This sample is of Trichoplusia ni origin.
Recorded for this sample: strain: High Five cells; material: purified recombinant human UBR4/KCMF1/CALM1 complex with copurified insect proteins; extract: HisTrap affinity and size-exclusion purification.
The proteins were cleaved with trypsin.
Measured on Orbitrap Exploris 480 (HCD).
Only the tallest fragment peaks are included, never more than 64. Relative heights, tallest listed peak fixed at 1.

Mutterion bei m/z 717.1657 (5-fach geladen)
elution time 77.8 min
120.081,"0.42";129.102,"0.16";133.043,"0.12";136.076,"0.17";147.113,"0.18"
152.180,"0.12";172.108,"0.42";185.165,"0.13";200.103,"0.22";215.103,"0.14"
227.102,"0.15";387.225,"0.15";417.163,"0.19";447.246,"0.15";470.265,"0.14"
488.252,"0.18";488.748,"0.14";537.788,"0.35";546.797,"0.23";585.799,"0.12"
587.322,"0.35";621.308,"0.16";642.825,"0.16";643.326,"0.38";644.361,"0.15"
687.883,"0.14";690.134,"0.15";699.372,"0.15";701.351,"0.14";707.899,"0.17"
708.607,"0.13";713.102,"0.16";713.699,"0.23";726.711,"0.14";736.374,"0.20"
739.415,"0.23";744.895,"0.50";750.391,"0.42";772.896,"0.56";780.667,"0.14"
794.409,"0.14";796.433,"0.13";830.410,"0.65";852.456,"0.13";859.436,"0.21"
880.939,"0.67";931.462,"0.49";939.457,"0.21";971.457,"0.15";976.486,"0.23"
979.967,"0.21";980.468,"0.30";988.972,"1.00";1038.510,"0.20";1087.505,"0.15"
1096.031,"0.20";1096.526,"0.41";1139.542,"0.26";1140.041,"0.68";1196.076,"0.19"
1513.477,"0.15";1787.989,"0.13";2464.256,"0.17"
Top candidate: QAPVRSQPEVVLSDVDTTDFLNSERAHADRTK
Estimated probability: 0.90
Elemental formula: C151H245N47O54
Theoretical neutral mass: 3580.7870 Da
Error: +1.4 ppm
Explained intensity: 71%
Bond coverage: 15 of 31
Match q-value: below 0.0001
Taxon: Trichoplusia ni
Precursor neutral mass: 3580.792 Da
Labelled peaks:
imm F 120.081
y1-H2O 129.102
y1 147.113
a2 172.108
b2 200.103
internal DV 215.103
internal PE 227.102
internal SDVD 417.163
b9-H2O++ 488.252
b9-NH3++ 488.748
b10-H2O++ 537.788
b10++ 546.797
y10++ 585.799
b11-H2O++ 587.322
y16+++ 621.308
y11++ 642.825
b12-NH3++ 644.361
b13-NH3++ 687.883
y12++ 699.372
b14-H2O++ 744.895
b7-NH3 750.391
y13++ 772.896
y14++ 830.410
y15++ 880.939
y16++ 931.462
b9-NH3 976.486
y17-H2O++ 979.967
y17-NH3++ 980.468
y17++ 988.972
y18++ 1038.510
y19-NH3++ 1087.505
y19++ 1096.031
y19++ M+1 1096.526
y20++ 1139.542
y20++ M+1 1140.041
y21++ 1196.076